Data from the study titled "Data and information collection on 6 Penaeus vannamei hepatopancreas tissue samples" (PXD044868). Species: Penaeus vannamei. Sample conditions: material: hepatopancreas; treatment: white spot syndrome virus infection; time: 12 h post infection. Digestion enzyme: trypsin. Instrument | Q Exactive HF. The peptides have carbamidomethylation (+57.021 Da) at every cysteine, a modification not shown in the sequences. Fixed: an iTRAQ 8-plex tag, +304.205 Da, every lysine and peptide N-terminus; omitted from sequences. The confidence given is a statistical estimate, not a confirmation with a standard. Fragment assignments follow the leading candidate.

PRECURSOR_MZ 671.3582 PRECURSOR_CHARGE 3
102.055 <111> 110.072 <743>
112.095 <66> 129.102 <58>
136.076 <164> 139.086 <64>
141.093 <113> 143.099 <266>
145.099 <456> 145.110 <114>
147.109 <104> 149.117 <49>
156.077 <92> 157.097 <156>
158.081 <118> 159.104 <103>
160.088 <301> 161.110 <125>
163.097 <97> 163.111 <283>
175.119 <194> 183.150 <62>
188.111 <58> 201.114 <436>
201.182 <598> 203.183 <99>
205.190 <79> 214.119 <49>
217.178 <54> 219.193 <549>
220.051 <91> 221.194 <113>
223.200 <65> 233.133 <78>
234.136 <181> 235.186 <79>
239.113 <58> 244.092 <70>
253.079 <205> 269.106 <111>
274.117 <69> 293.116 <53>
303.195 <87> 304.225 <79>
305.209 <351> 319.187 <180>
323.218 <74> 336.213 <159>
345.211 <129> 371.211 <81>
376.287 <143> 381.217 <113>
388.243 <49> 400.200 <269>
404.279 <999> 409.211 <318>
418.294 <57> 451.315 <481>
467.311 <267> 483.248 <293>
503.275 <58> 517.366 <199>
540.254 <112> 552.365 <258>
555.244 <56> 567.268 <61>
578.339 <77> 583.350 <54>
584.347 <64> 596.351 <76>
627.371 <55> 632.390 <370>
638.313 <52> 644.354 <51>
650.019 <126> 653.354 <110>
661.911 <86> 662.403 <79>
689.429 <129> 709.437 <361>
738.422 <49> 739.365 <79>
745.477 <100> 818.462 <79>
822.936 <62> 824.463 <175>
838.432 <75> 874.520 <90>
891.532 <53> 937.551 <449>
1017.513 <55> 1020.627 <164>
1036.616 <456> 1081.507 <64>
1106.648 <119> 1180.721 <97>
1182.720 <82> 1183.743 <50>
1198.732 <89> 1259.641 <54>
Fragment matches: y1 at 451.315, y2 at 552.365, y3 at 689.429, y3++ at 345.211, y4 at 818.462, b2 at 567.268, b3 at 638.313, b4 at 739.365, b5 at 838.432, b7 at 1081.507, y3-H2O++ at 336.213, b2-CH4SO at 503.275, b7-CH4SO at 1017.513, b9-CH4SO at 1259.641, precursor-CH4SO+++ at 650.019, immonium E at 102.055, immonium H at 110.072, cleaved tag at 305.209
First choice: M[+15.9949]DATVNELEHTK, 0.90
Mods: oxidation on M1; Formula: C71[13C]14H142N22[15N]2O29S; Calculated mass: 2011.0506 Da; Precursor mass error: +1.1 ppm; Explained intensity: 19%; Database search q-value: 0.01